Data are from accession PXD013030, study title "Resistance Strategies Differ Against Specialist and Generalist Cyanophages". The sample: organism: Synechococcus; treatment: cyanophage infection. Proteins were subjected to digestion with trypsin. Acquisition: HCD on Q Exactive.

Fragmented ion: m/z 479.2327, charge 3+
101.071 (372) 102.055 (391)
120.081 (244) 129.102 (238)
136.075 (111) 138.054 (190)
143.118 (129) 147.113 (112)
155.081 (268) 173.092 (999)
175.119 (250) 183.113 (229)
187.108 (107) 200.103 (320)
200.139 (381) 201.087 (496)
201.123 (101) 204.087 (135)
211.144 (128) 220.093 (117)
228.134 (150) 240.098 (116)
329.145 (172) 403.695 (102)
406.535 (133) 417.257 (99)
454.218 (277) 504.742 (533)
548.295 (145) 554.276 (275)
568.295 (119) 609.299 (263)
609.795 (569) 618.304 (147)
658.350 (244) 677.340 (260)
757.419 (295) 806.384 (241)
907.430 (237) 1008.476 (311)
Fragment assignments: 175.119 [y1 +R], 417.257 [y3 +NK], 548.295 [y4 +M], 677.340 [y5 +E], 806.384 [y6 +E], 403.695 [y6(2+)], 907.430 [y7 +T], 454.218 [y7(2+)], 1008.476 [y8 +T], 504.742 [y8(2+)], 554.276 [y9(2+) +V], 618.304 [y10(2+) +Q], 201.087 [b2 +AE], 329.145 [b3 +Q], 609.299 [y10-H2O(2+)], 609.795 [y10-NH3(2+)], 173.092 [a2], 183.113 [int(VT-H2O)], 200.139 [int(QV-CO)], 201.123 [int(VT)], 228.134 [int(QV)], 101.071 [imm Q], 102.055 [imm E]
ID: AEQVTTEEMNKR
ID confidence: firm
Modified residues: none; Formula: C57H98N18O23S; Error: -0.7 ppm; Intensity explained: 70%; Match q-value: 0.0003; Observed mass: 1434.676 Da; Termini: one end was not made by the enzyme; Order taken from the database: A1-E2, N10-K11